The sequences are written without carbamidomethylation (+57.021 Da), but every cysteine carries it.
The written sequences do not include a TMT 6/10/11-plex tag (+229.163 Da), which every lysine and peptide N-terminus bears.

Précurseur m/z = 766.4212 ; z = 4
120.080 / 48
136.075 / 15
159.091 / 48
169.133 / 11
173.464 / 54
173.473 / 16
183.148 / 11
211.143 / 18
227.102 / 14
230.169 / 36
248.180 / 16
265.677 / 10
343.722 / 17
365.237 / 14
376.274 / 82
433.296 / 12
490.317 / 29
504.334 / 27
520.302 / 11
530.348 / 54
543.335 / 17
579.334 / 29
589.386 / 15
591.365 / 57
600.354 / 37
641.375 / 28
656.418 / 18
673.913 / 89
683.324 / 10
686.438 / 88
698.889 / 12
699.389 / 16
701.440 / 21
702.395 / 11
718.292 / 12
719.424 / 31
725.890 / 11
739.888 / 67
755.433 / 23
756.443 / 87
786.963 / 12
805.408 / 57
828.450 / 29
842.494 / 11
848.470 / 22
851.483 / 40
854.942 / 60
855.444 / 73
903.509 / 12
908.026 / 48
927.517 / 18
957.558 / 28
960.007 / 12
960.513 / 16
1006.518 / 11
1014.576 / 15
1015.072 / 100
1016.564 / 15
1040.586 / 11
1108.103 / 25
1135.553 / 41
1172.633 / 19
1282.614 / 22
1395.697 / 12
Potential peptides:
1. EIALWFKPEELVDWEQSQK, probability 0.99
Mass error: -5.7 ppm; Intensity explained: 40%; Bonds covered: 14 of 18; From protein: Nucleoside diphosphate kinase (CTHT_0064950, G0SG41); Protein positions: 129-147; Organism: Chaetomium thermophilum; Order not shown by the fragments: E1-A3, F6-K7, P8-E9
Peaks accounted for: 120.080: Imm-F, 159.091: Imm-W, 230.169: tag ion, 376.274: y1, 504.334: y2, 543.335: b3, 591.365: y3, 656.418: b4, 673.913: b7(2+), 683.324: internal-PEELVD, 702.395: y4-NH3, 719.424: y4, 786.963: b9(2+), 842.494: b5, 848.470: y5, 851.483: b10(2+), 908.026: b11(2+), 957.558: b12(2+), 1015.072: b13(2+), 1108.103: b14(2+), 1172.633: b15(2+)

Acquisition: The biological source of the sample is Thermochaetoides thermophila. The sample: strain: CGMCC 3.17990; material: mycelium; medium: CCM medium; time: 3 days growth; temperature: 30, 50 and 55 °C mixed in one TMT set; fraction: 3. Proteolysis: trypsin. The mass spectrometer used was Q Exactive Plus, with HCD as the fragmentation method.